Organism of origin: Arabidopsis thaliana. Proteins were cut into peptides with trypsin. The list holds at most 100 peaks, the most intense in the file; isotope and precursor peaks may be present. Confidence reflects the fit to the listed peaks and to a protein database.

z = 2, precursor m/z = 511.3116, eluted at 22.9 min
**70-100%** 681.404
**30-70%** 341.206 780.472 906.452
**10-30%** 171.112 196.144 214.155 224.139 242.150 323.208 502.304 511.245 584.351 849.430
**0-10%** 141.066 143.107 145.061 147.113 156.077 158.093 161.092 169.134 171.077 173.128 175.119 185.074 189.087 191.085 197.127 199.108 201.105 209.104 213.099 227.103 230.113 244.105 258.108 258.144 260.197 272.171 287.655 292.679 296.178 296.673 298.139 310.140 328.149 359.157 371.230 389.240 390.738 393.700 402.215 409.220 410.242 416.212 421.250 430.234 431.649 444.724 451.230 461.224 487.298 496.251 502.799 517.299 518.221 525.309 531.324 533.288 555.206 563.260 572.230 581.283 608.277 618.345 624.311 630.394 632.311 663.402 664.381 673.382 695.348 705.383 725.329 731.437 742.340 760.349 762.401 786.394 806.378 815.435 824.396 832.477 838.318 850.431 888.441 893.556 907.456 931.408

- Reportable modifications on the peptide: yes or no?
  None.

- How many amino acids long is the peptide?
  Residues: 9.

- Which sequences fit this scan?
  QIVPPSKPR [firm, 99%]

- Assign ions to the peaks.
  158.09: y1-17
169.13: internal VP-28
175.12: y1
197.13: internal VP
214.16: a2
224.14: b2-18
242.15: b2
272.17: y2
292.68: y5(2+)
323.21: b3-18
341.21: y6(2+)
390.74: y7(2+)
410.24: internal PPSK
487.30: y4
502.30: precursor-18(2+)
502.80: precursor-17(2+)
584.35: y5
664.38: y6-17
681.40: y6
780.47: y7
893.56: y8
Likely co-fragmented peptide: IGSGSTQEIK/2 at m/z 510.27, with y1 147.11, b2 171.11, b3 258.14, y2 260.20, y3 389.24, y4 517.30, y5 618.35, b8 760.35, y7 762.40, y8 849.43, y9 906.45